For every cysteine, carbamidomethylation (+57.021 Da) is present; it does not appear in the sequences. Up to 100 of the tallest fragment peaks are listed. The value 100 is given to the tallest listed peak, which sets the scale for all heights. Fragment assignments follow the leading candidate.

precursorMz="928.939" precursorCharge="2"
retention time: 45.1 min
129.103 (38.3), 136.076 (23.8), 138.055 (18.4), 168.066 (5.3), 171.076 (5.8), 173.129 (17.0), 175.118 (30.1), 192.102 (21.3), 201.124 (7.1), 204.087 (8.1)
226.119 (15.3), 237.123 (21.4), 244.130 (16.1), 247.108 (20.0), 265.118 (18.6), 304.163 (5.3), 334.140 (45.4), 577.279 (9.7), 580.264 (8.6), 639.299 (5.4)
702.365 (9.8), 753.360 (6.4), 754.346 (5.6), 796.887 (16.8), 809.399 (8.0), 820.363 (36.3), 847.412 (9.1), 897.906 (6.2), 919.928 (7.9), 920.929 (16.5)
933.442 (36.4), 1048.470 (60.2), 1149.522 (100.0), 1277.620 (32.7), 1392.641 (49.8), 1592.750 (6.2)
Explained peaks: 175.118 -> y1, 304.163 -> y2, 577.279 -> y4, 820.363 -> y6, 933.442 -> y7, 1048.470 -> y8, 1149.522 -> y9, 1277.620 -> y10, 639.299 -> y10^2, 1392.641 -> y11, 753.360 -> y12^2, 1592.750 -> y13, 796.887 -> y13^2, 847.412 -> y14^2, 265.118 -> b2, 580.264 -> b5, 809.399 -> b7, 247.108 -> b2-H2O, 334.140 -> b3-H2O, 237.123 -> a2, 919.928 -> p-H2O^2, 173.129 -> SL-CO internal, 201.124 -> SL internal, 244.130 -> DK internal, 136.076 -> Y immonium
Potential peptides:
1. YTSLDKTDINECLER (very high, 99%)
Formula: C77H125N21O30S | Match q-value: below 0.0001 | Taxon: Dreissena polymorpha | Residues the ladder does not order: N10-E11, C12-L13

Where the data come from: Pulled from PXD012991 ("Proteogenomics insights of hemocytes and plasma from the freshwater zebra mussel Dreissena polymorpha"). The material is from Dreissena polymorpha. Digested with trypsin. The mass spectrometer was Q Exactive.